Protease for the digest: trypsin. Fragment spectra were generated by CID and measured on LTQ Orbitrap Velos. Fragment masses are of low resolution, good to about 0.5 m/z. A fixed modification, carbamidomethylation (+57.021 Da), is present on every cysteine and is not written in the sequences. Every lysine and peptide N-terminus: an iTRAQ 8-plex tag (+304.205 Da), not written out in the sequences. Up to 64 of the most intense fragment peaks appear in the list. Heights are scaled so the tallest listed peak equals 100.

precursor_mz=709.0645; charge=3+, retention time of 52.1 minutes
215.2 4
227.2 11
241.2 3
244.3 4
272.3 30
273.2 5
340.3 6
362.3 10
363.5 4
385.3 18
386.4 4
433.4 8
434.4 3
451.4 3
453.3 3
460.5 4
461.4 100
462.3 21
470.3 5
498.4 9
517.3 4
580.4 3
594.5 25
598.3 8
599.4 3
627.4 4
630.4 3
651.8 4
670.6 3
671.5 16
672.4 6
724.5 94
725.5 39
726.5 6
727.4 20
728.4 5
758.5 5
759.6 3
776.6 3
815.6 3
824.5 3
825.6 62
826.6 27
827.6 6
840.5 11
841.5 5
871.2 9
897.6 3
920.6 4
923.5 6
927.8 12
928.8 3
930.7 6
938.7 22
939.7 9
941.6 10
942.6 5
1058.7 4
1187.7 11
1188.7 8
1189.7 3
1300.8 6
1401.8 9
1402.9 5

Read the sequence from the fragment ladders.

Since the precursor at m/z 709.0645 has charge 3+, its neutral mass is 2124.172 Da.

Take water plus a proton (19.018) as the start and read the y series from the C-terminus:
y2 272.3: +253.3 = a mass that would fit P + R
y3 385.3: +113.0 = L/I
y4 498.4: +113.1 = L/I
y5 627.4: +129.0 = E
y6 724.5: +97.1 = P
y7 825.6: +101.1 = T
y8 938.7: +113.1 = L/I
Spacing between the final y ion and MH+: 1186.5 = a gap (residues unknown)

b series, read from the N-terminus, starting from a proton (1.007):
b1 362.3: +361.3 = G with the terminal +304.21
b2 461.4: +99.1 = V
b4 671.5: +210.1 = a mass that would fit L/I + P
b5 758.5: +87.0 = S
b6 815.6: +57.1 = G
b7 930.7: +115.1 = D
b8 1058.7: +128.0 = Q
b9 1187.7: +129.0 = E
b10 1300.8: +113.1 = L/I
b11 1401.8: +101.0 = T

Sequence with mass gaps: GV(210.1 Da)SGDQELTPELL(253.3 Da). L is written for L/I.

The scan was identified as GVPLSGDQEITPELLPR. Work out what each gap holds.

The gap of 210.1 is PL, calculated 210.137.
The gap of 253.3 is PR, calculated 253.154.
The peptide's calculated mass is 2124.173 Da.

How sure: 0.99
Ion assignments: {"272.3": "y2", "362.3": "b1", "385.3": "y3", "386.4": "y3 iso1", "433.4": "a2", "461.4": "b2", "462.3": "b2 iso1", "498.4": "y4", "594.5": "b9²⁺", "598.3": "y10²⁺", "627.4": "y5", "671.5": "b4", "672.4": "b4 iso1", "724.5": "y6", "725.5": "y6 iso1", "758.5": "b5", "815.6": "b6", "825.6": "y7", "826.6": "y7 iso1", "871.2": "b14²⁺", "927.8": "b15²⁺", "930.7": "b7", "938.7": "y8", "939.7": "y8 iso1", "1058.7": "b8", "1187.7": "b9", "1188.7": "b9 iso1", "1300.8": "b10", "1401.8": "b11", "1402.9": "b11 iso1"}